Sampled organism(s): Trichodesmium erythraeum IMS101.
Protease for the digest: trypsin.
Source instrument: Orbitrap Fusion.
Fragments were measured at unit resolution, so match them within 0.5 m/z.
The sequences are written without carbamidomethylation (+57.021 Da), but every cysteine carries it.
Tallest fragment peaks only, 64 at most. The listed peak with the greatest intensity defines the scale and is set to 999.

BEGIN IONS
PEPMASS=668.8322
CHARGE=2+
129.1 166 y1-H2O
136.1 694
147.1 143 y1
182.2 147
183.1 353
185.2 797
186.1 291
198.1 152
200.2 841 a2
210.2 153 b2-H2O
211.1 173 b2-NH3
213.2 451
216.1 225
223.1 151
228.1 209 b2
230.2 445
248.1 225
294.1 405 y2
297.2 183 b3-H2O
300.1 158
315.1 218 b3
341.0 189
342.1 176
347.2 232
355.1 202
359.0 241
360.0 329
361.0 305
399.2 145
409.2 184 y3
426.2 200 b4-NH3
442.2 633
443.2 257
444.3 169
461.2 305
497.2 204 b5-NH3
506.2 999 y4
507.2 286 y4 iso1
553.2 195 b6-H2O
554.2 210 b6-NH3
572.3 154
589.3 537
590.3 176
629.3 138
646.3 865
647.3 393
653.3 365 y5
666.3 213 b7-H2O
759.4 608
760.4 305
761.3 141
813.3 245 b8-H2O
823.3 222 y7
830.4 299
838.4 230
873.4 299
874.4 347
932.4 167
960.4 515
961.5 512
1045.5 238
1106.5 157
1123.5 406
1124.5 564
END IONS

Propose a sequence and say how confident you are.
1) QVSQAGIFPDM(+15.99)K (99%)

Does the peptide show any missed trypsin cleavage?
Zero.

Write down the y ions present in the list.
y1, y2, y3, y4, y5 and y7.

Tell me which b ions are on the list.
b2 and b3.

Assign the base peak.
The peak at m/z 506.2 belongs to y4, i.e. the last 4 residues (PDMK), charge 1+.